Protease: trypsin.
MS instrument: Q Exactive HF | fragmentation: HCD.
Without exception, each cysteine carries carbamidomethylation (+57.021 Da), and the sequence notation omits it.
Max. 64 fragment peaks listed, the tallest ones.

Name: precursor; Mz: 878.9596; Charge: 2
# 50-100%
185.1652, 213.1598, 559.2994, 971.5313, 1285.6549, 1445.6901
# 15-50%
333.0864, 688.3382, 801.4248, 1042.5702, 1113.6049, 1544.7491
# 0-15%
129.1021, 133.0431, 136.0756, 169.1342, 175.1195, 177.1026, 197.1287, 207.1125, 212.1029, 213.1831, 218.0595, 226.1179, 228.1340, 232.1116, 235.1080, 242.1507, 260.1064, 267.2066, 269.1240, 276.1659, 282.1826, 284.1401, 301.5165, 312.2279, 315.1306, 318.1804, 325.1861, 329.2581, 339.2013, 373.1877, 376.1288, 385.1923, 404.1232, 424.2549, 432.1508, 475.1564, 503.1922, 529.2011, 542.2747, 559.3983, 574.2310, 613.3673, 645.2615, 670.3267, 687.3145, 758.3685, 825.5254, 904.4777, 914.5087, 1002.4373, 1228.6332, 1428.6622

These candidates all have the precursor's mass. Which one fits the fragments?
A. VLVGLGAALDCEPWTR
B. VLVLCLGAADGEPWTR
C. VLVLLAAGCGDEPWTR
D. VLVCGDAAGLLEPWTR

Choose D, VLVCGDAAGLLEPWTR.

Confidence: confident, 99%
Fragment matches: 175.12 y1; 276.17 y2; 559.30 y4; 688.34 y5; 801.42 y6; 914.51 y7; 971.53 y8; 1042.57 y9; 1113.60 y10; 1228.63 y11; 1285.65 y12; 1445.69 y13; 1544.75 y14; 213.16 b2; 312.23 b3; 542.27 y4-NH3; 670.33 y5-H2O; 1428.66 y13-NH3; 185.17 a2; 218.06 int. CG; 232.11 int. VC-CO; 242.15 int. AGL; 260.11 int. VC; 284.14 int. PW; 315.13 int. GDAA; 333.09 int. CGD; 373.19 int. LVC; 404.12 int. CGDA; 133.04 immonium C(cam)